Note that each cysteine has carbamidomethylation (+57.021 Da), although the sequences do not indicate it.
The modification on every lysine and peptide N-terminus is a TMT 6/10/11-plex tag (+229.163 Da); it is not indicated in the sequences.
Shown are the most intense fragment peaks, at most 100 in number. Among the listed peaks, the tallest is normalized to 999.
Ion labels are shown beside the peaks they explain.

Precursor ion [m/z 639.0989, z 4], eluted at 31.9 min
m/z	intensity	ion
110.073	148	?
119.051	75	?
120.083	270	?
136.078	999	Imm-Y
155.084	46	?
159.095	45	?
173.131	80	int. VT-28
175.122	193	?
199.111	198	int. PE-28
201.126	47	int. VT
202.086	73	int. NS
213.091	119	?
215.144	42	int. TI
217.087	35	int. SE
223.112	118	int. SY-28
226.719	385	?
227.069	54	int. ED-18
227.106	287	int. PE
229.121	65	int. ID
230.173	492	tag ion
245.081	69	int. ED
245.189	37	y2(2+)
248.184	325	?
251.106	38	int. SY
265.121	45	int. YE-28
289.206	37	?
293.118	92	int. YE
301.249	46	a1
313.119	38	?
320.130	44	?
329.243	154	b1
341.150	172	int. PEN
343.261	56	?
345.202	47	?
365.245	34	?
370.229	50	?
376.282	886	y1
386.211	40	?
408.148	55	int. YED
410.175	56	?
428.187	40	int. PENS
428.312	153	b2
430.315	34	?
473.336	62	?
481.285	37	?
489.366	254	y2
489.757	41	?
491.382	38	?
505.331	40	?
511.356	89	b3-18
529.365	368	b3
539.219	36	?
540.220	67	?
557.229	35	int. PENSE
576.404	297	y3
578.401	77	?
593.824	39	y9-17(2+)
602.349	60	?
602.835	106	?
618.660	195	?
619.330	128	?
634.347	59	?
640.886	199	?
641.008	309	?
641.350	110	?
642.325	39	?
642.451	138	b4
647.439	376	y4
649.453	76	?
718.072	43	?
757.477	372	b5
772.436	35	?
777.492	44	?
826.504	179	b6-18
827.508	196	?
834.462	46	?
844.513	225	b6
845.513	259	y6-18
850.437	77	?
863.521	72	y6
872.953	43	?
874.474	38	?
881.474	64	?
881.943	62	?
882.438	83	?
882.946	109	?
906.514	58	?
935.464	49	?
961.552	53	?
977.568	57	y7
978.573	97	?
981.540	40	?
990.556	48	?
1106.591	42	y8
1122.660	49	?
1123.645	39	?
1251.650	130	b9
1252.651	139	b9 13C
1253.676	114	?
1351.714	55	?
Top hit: VVTIDSYEDVPENSEASLK (prob. 99%)
Elemental formula: C106[13C]8H183N23[15N]2O40
Calculated mass: 2552.3263 Da
Share of listed intensity explained: 59%
Measured neutral mass: 2552.366 Da

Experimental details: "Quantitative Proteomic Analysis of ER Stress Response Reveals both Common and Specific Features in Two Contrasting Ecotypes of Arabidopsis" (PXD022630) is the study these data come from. Species of origin: Arabidopsis thaliana. Sample details: material: whole seedlings. Digestion was done with trypsin. Measured on Q Exactive (HCD).